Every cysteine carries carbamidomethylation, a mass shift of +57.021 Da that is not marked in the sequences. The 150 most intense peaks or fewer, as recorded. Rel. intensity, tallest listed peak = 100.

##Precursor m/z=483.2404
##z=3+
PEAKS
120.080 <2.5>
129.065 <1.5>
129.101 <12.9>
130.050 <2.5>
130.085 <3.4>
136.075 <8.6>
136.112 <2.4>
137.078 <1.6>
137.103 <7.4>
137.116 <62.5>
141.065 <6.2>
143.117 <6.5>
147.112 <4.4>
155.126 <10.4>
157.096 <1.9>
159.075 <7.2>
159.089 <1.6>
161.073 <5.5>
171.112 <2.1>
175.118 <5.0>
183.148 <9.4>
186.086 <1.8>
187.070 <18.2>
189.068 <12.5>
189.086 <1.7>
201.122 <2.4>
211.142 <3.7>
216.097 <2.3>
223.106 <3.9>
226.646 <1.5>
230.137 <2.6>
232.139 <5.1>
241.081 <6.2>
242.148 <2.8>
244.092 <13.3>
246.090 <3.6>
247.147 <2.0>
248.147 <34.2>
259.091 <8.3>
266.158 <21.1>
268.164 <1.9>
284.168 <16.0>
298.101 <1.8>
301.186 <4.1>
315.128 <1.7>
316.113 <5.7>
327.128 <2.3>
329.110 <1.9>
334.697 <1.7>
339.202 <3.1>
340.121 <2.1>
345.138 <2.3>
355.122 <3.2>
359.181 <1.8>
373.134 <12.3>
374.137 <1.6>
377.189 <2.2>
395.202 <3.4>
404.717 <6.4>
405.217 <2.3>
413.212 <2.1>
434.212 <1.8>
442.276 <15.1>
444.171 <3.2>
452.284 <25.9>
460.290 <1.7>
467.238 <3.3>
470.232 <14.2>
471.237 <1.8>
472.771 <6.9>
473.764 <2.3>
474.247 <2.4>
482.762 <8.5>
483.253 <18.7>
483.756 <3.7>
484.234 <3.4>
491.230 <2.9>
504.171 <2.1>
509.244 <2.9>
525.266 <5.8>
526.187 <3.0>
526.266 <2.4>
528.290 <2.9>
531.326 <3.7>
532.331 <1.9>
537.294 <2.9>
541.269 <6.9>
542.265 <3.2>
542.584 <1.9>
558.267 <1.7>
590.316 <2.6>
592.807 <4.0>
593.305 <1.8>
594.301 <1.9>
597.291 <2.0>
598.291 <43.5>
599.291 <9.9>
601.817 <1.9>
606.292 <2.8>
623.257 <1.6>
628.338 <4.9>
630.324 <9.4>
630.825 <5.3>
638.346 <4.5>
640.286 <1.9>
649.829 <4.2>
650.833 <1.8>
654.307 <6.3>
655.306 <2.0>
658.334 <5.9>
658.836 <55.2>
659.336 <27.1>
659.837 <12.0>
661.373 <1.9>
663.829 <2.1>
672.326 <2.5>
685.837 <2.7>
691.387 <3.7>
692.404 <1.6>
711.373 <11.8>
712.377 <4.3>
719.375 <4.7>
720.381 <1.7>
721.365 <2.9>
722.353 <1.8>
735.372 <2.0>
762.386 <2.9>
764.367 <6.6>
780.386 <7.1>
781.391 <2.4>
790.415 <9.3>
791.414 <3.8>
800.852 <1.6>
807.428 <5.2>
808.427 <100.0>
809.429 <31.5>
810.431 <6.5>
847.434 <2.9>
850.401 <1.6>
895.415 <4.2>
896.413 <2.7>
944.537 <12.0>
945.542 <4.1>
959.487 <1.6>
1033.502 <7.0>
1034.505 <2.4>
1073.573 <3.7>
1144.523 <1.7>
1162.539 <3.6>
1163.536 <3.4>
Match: MGGEEK(+8)PIGAGEEK(+8)
Probability correct: 0.99
Modified residues: a heavy SILAC label on K6 and a heavy SILAC label on K14 | Molecular formula: C47[13C]12H98N12[15N]4O23S | Mass error: -0.1 ppm | Intensity explained: 65% | Bond coverage: 13 of 13 | Source protein: Threonine--tRNA ligase 1, cytoplasmic (TARS1, P26639) | Protein positions: 13-26 | Species: Homo sapiens
Peak assignments:
* 808.427 = y8
* 137.116 = y1-H2O
* 658.836 = y13++
* 598.291 = y6
* 809.429 = y8 isotope
* 659.336 = y13++ isotope
* 266.158 = y2-H2O
* 187.070 = int. GE
* 284.168 = y2
* 470.232 = y4
* 244.092 = int. GGE
* 189.068 = b2
* 373.134 = int. GGEE
* 944.537 = y9
* 659.837 = y13++ 2nd isotope
* 711.373 = y7
* 155.126 = y1
* 599.291 = y6 isotope
* 630.324 = y12++
* 183.148 = int. PI-CO
* 790.415 = y8-H2O
* 259.091 = int. EE
* 159.075 = int. GE-CO
* 472.771 = y9++
* 541.269 = y5
* 810.431 = y8 2nd isotope
* 143.117 = int. IG-CO
* 404.717 = y8++
* 241.081 = int. EE-H2O
* 525.266 = int. PIGAGE
* 316.113 = int. GEE
* 161.073 = a2
* 630.825 = y12++ isotope
* 712.377 = y7 isotope
* 649.829 = y13-H2O++
* 945.542 = y9 isotope
* 592.807 = y11-H2O++
* 791.414 = y8-H2O isotope
* 211.142 = int. PI
* 1073.573 = y10
* 246.090 = b3
* 395.202 = y3-H2O
* 542.265 = y5 isotope
* 339.202 = int. PIGA
* 509.244 = b11-H2O++
* 528.290 = y10-H2O++
* 537.294 = y10++
* 242.148 = int. IGA
* 526.266 = int. PIGAGE isotope
* 405.217 = y8++ isotope
* 171.112 = int. IG
* 504.171 = b5
* 413.212 = y3
* 601.817 = y11++
* 640.286 = b6
* 268.164 = int. PIG
* 298.101 = int. GEE-H2O
* 593.305 = y11-H2O++ isotope
* 186.086 = int. GAG
* 471.237 = y4 isotope
* 315.128 = int. GAGE
* 623.257 = b6-NH3
* 374.137 = int. GGEE isotope
* 129.065 = int. GA

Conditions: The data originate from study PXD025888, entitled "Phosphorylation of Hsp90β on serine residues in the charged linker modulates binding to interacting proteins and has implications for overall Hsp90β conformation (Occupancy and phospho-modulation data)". The sample was taken from Homo sapiens. Instrument | Orbitrap Fusion.